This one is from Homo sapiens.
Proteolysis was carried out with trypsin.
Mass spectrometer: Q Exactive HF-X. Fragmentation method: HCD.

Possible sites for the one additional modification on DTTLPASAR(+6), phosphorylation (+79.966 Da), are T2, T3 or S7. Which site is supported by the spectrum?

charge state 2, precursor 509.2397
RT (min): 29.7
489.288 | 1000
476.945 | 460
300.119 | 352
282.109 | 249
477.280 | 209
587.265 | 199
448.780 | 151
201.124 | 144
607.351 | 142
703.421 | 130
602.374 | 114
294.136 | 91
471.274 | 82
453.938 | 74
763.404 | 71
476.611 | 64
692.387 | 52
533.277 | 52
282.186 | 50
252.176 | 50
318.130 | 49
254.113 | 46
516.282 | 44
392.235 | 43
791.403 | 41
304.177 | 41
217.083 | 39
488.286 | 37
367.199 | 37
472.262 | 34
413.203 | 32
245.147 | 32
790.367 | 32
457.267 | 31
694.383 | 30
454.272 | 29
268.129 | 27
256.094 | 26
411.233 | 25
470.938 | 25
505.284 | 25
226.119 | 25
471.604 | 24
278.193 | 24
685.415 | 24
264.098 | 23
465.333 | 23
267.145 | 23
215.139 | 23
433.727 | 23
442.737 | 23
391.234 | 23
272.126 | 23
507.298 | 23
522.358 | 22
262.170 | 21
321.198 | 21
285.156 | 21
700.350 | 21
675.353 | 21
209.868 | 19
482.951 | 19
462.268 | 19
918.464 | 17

The assignment to S7 agrees with y5²⁺ at 294.136, b3 at 318.130 and y5 at 587.265, while the assignment to T3 does not. S7 accounts for y5²⁺ at 294.136, b3 at 318.130 and y5 at 587.265, which T2 cannot do. Site assignment: S7 (DTTLPAS(ph)AR(+6)).

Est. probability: 99%
Peak assignments:
- 252.176: y2
- 587.265: y5
- 294.136: y5²⁺
- 700.350: y6
- 217.083: b2
- 318.130: b3
- 321.198: y3-H3PO4
- 392.235: y4-H3PO4
- 489.288: y5-H3PO4
- 245.147: y5-H3PO4²⁺
- 602.374: y6-H3PO4
- 703.421: y7-H3PO4
- 300.119: b3-H2O
- 413.203: b4-H2O
- 215.139: TL internal